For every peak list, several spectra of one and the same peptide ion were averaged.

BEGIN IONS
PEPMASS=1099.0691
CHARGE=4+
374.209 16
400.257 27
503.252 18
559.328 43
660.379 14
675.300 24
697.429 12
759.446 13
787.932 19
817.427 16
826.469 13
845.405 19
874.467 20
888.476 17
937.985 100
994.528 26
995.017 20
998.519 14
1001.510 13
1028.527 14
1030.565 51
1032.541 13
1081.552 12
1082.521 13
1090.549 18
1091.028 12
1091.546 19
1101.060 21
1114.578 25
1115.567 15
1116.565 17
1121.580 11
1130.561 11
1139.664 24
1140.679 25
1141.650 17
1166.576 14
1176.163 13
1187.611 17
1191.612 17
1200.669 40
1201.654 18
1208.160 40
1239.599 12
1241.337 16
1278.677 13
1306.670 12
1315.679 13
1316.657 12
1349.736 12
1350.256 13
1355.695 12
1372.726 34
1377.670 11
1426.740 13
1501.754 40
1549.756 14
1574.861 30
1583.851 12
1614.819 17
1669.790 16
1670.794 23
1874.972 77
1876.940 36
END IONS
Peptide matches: {"E(-18.01)MASQQGETM(+15.99)SGPLHIGLIPTVGPYLLPHIIPM(+15.99)LHQTFPK": 0.45, "E(-18.01)M(+15.99)ASQQGETMSGPLHIGLIPTVGPYLLPHIIPM(+15.99)LHQTFPK": 0.15, "another sequence or form": 0.40}
Ions assigned under the best match: y9 (1114.58), y13 (1574.86), y13 2+ (787.93), y21 2+ (1208.16), y24 2+ (1349.74), b30 2+ (1583.85), y3-NH3 (374.21), y21-CH4SO 2+ (1176.16), y9 isotope (1115.57), y9 2nd isotope (1116.57), y24 2+ isotope (1350.26)

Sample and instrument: The sample was prepared from Escherichia coli. Method used for fragmentation: HCD.